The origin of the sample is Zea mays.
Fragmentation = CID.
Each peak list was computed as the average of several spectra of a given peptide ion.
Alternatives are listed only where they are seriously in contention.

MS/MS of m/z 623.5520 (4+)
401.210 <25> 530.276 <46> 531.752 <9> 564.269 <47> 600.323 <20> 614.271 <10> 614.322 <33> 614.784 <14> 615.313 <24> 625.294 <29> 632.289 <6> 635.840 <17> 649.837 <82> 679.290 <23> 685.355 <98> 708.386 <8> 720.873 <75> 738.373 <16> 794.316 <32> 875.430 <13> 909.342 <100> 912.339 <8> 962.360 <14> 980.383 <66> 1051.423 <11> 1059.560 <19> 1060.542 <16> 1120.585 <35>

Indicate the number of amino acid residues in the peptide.
The peptide has 23 residues.

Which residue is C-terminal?
R, arginine.

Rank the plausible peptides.
HLVNHHHALPAAAAAADDDYPER 99%

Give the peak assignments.
y7 (909.342), b13²⁺ (685.355), b12²⁺ (649.837), b14²⁺ (720.873), y8 (980.383), y4 (564.269), b9²⁺ (530.276), b11²⁺ (614.322), y6 (794.316), y3 (401.210), y5 (679.290), b9 (1059.560), b6 (738.373), y8-H2O (962.360), b7 (875.430), y9 (1051.423)

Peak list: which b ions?
b6, b7, b9, b11, b12, b13 and b14.

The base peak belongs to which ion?
The ion at m/z 909.342 is y7, corresponding to the last 7 residues (DDDYPER), charge 1+.

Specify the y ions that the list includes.
y3, y4, y5, y6, y7, y8 and y9.